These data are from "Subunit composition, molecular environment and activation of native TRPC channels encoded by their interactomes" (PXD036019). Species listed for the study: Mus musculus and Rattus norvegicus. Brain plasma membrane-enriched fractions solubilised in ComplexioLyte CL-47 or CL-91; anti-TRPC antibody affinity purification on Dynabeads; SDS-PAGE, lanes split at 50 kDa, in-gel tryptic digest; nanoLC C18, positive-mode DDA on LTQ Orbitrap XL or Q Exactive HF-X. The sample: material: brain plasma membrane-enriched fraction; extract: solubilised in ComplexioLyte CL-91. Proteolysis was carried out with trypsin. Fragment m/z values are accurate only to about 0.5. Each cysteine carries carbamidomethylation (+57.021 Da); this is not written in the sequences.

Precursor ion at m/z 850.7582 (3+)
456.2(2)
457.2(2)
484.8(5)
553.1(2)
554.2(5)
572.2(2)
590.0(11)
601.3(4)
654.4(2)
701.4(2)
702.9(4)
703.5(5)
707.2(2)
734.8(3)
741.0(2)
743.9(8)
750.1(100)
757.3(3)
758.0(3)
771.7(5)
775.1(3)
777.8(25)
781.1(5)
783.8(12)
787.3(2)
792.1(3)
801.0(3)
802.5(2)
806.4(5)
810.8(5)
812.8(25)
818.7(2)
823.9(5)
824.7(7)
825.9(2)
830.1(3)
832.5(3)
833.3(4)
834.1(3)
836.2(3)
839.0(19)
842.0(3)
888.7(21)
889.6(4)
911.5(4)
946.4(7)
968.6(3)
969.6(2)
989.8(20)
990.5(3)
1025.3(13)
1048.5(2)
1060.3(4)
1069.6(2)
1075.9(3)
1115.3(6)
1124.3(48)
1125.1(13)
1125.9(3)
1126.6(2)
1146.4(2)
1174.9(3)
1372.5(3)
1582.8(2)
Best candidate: DSTPTASDSQRPEPLGPGGVSGRPGK, probability 99%
Modifications: none
Chemical formula: C105H172N34O40
Calculated mass: 2549.2470 Da
Error: +2.3 ppm
Intensity explained: 59%
Backbone bonds with an ion: 11 of 25
Peak annotations:
m/z 590.0: y13++
m/z 601.3: y6
m/z 702.9: y15++
m/z 750.1: y23+++
m/z 781.1: y16++
m/z 783.8: y24+++ or b15-NH3++
m/z 792.1: b15++
m/z 812.8: y25+++
m/z 888.7: y18++ or b18-H2O++
m/z 911.5: y10
m/z 968.6: y11
m/z 969.6: y11 13C
m/z 989.8: y20++
m/z 990.5: b10
m/z 1025.3: y21++
m/z 1124.3: y23++
m/z 1146.4: b11
m/z 1174.9: y24++
m/z 1372.5: b13
m/z 1582.8: b15